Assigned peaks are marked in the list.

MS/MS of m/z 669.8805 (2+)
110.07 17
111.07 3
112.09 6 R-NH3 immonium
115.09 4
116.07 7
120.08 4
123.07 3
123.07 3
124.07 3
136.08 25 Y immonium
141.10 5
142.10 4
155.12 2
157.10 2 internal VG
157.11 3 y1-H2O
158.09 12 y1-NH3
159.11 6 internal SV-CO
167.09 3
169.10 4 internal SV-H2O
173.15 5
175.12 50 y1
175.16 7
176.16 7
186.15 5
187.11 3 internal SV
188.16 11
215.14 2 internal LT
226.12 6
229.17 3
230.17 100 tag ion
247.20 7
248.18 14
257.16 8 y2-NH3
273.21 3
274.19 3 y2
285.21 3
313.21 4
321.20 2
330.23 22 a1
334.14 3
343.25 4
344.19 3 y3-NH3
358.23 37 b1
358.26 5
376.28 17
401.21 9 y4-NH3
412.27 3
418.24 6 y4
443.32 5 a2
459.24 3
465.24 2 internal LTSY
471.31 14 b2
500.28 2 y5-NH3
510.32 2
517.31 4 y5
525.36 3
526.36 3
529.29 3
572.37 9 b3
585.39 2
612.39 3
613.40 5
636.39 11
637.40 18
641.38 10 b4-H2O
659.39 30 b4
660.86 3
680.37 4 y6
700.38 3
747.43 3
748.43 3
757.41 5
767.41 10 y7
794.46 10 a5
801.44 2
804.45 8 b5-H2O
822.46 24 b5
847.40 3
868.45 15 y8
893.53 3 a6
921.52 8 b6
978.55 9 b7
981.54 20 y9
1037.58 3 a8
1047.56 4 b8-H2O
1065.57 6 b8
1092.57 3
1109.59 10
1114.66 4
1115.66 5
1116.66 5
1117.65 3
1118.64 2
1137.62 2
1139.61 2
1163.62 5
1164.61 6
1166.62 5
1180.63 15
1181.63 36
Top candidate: [TMT6plex]-QLTSYVGSVR, very strong, 99%
Modifications: a TMT 6/10/11-plex tag on the N-terminus
Elemental formula: C56[13C]4H100N15[15N]O18
Theoretical neutral mass: 1337.7506 Da
Explained intensity: 59%
Bond coverage: 9 of 9
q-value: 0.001
From protein: Nuclear pore complex protein Nup107 (NUP107, P57740)
Location: 308-317
Protein's organism: Homo sapiens
Observed mass: 1337.746 Da
Stretches of unproven order: none

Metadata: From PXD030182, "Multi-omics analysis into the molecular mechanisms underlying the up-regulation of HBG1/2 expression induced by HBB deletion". The sample is from Homo sapiens. FASP trypsin digestion, 6-plex TMT labelling, HPLC peptide fractionation, TiO2 phosphopeptide enrichment; nano-LC (EASY-nLC 1000) C18 gradient with formic acid/acetonitrile, Orbitrap Exploris 480, DDA top-15 HCD. Digested with trypsin. Fragmentation mode: HCD.